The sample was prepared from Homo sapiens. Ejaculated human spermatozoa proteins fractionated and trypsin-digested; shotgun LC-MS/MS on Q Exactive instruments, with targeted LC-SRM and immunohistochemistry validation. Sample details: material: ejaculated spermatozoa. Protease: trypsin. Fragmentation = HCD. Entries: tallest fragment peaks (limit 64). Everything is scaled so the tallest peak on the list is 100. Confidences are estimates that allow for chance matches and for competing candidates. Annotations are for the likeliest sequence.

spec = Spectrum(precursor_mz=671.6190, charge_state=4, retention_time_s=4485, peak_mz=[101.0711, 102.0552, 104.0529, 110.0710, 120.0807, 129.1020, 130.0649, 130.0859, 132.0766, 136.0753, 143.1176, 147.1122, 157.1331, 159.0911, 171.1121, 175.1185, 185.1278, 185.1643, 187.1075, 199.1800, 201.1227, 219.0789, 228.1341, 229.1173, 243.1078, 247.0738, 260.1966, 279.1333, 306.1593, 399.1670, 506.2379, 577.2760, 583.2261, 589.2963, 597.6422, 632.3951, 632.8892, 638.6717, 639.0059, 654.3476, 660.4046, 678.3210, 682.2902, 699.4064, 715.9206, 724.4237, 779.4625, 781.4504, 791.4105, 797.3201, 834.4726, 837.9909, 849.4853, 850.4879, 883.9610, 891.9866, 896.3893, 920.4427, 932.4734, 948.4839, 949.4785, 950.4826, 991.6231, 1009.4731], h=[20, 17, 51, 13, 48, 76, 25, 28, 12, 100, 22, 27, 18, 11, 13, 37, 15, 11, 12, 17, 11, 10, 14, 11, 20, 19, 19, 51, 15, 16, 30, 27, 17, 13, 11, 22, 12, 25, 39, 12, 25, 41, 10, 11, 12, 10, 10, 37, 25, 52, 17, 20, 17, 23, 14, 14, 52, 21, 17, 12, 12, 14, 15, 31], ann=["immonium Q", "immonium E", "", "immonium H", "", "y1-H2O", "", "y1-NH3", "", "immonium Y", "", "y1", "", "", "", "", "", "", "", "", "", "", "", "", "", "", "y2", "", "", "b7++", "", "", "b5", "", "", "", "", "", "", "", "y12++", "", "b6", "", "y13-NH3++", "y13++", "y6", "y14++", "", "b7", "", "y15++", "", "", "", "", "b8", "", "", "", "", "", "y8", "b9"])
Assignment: GHVEC[Carbamidomethyl]VDVLINQGASILVKDYILK - 99%
Chemical formula: C120H199N31O36S
Monoisotopic mass: 2682.4415 Da
Precursor mass error: +2.0 ppm
Share of listed intensity explained: 41%
Protein match: Serine/threonine-protein phosphatase 6 regulatory ankyrin repeat subunit A (ANKRD28, O15084)
Organism: Homo sapiens
Neutral mass: 2682.447 Da
Residues the ladder does not order: G1-C5, G13-I16, L17-V18, K19-I22